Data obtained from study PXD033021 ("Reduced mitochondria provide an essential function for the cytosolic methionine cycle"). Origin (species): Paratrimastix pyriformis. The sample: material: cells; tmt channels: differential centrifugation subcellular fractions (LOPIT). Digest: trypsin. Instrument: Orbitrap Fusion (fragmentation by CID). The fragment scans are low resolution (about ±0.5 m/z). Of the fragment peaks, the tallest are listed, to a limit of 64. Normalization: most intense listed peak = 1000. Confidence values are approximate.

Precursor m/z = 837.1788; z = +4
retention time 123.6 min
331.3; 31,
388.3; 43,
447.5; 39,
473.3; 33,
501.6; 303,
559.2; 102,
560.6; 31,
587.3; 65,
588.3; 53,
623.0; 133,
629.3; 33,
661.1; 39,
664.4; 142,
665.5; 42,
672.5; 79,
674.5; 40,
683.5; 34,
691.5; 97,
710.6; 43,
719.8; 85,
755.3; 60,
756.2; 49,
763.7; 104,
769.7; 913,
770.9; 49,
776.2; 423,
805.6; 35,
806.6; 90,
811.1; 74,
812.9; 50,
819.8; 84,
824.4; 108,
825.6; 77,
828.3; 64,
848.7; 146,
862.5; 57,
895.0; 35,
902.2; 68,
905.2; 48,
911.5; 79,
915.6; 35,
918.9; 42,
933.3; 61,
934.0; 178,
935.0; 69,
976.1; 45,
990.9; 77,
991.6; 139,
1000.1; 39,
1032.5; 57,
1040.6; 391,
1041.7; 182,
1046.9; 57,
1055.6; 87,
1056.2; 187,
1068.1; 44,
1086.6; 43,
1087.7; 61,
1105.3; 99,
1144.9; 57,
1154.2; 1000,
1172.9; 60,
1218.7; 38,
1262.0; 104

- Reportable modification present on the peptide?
  Reportable modification: yes; a TMT 6/10/11-plex tag on the N-terminus and carbamidomethylation on C5.

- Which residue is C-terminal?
  Arginine (R).

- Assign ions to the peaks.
  y6 683.5
y11++ 691.5
y13++ 848.7
y14++ 905.2
y15++ 934.0
y17++ 1055.6
y18++ 1105.3
y19+++ 769.7
y21++ 1262.0
b2 388.3
b4 664.4
b5 824.4
b6 911.5
b7 1040.6
b14++ 918.9
b3 or y8++ 501.6
y15+++ or y10++ 623.0
b5-H2O or y20-H2O+++ 806.6
b7 isotope 1041.7

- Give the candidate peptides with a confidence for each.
  (+229.16)-SALYC(+57.02)SEPVEDGLWQHLEYRPLINAR
P(correct): 99%
Close rivals: none in contention

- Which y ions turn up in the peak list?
  y6, y11, y13, y14, y15, y17, y18, y19 and y21.

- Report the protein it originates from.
  ATP-dependent RNA helicase RhlE (PAPYR_6451, A0ABQ8UGM7), residues 1295 to 1320.

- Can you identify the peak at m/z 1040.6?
  m/z 1040.6, ion b7, the first 7 residues (SALYCSE), charge 1+.